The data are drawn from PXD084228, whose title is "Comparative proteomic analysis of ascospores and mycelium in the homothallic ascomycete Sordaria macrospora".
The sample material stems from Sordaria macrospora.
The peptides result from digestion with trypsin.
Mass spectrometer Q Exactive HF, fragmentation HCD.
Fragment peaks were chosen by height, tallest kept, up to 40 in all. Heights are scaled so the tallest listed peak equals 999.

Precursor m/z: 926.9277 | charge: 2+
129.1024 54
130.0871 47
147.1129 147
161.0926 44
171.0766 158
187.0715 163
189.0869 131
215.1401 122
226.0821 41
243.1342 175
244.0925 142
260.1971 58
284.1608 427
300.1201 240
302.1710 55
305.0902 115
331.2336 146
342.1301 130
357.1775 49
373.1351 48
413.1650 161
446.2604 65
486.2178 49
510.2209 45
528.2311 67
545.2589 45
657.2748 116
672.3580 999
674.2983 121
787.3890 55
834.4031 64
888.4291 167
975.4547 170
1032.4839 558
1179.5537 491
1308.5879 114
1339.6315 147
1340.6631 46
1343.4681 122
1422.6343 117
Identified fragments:
* 147.1129 = y1 +K
* 260.1971 = y2 +I
* 331.2336 = y3 +A
* 446.2604 = y4 +D
* 672.3580 = y6 +PE
* 787.3890 = y7 +D
* 888.4291 = y8 +T
* 975.4547 = y9 +S
* 1032.4839 = y10 +G
* 1179.5537 = y11 +F
* 1308.5879 = y12 +E
* 1422.6343 = y13 +N
* 189.0869 = b2 +ST
* 302.1710 = b3 +L
* 545.2589 = b5 +EN
* 674.2983 = b6 +E
* 129.1024 = y1-H2O
* 130.0871 = y1-NH3
* 171.0766 = b2-H2O
* 284.1608 = b3-H2O
* 528.2311 = b5-NH3
* 657.2748 = b6-NH3
* 161.0926 = a2
* 187.0715 = DA internal
* 215.1401 = TL internal
* 226.0821 = EN-H2O internal
* 243.1342 = LE internal
* 244.0925 = EN internal
* 342.1301 = DPE internal
* 357.1775 = LEN internal
* 373.1351 = ENE internal
* 413.1650 = PEDA internal
* 486.2178 = LENE internal
Putative peptide: STLENEFGSTDPEDAIK
P(correct): 0.99
Molecular formula: C78H121N19O33; Calculated mass: 1851.8374 Da; Intensity explained: 87%; Bonds covered: 14 of 16; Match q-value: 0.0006; From protein: Ribosome maturation protein SDO1/SBDS N-terminal domain-containing protein (SMACR_04847, A5AC82); Protein positions: 67-83; Order not fixed by the main ion series: S1-T2, P12-E13